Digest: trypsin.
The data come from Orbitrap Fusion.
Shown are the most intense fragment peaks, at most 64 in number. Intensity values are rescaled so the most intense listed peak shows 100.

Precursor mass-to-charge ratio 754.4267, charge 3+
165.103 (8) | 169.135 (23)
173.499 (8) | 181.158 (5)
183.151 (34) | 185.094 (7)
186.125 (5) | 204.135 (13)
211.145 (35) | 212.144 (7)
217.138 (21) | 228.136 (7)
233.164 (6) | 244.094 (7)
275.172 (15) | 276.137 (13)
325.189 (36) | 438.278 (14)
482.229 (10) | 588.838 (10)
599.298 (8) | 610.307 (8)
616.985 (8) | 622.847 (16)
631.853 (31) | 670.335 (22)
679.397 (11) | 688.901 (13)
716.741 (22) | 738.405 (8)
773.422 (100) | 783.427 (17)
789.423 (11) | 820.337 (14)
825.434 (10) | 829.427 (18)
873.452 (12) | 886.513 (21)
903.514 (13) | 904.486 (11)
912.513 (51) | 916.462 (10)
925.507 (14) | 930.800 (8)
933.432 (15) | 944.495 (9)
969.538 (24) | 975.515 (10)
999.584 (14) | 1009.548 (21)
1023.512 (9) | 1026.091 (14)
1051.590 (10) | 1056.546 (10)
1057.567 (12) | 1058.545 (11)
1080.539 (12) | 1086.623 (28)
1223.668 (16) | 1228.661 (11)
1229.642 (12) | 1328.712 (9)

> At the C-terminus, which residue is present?
Lysine (K)

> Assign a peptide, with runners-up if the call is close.
1. IPLNPYLNLHSLLPSSNLAGK	0.99

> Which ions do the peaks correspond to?
y8 773.42; y17++ 912.51; internal-PLN 325.19; b2 211.15; a2 183.15; b11++ 631.85; y11 1086.62; y18++ 969.54; y20+++ 716.74; y9 886.51; b11-H2O++ 622.85; y12 1223.67; y3 275.17; b4 438.28; b8 925.51; y10 999.58; y19++ 1026.09; y2 204.14; y17-H2O++ 903.51; b12-H2O++ 679.40; internal-LN 228.14; internal-PS 185.09; y2-H2O 186.13